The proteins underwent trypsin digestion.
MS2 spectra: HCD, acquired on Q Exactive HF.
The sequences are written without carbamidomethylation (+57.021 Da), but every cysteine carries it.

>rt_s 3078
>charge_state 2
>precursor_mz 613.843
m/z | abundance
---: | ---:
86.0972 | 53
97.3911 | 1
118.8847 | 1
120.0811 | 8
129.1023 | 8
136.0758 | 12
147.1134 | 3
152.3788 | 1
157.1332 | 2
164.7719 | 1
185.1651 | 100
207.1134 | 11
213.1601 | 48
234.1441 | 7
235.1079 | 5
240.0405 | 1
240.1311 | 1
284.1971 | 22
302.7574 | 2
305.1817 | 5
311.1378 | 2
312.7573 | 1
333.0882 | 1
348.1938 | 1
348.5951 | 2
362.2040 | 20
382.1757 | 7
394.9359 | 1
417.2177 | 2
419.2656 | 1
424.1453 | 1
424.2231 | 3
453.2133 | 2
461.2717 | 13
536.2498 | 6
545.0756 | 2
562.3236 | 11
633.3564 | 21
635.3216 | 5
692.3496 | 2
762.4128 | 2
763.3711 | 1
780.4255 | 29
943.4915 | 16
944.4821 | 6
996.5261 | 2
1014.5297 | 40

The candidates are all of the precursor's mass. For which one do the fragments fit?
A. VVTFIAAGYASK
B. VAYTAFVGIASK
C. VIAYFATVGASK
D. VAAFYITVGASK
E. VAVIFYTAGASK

Option C. b and y ions that find a matching peak: 4 for A, 3 for B, 12 for C, 6 for D and 4 for E.

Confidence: near certain, 99%
What each peak is: 185.1651 is a2; 86.0972 is imm(L/I); 213.1601 is b2; 1014.5297 is y10; 780.4255 is y8; 284.1971 is b3; 633.3564 is y7; 362.2040 is y4; 943.4915 is y9; 461.2717 is y5; 136.0758 is imm(Y); 562.3236 is y6; 207.1134 is int. AY-CO; 129.1023 is y1-H2O; 120.0811 is imm(F); 234.1441 is y2; 382.1757 is int. AYF; 235.1079 is int. AY; 305.1817 is y3; 147.1134 is y1; 453.2133 is int. AYFA; 762.4128 is y8-H2O; 996.5261 is y10-H2O; 311.1378 is int. YF; 348.1938 is int. IAY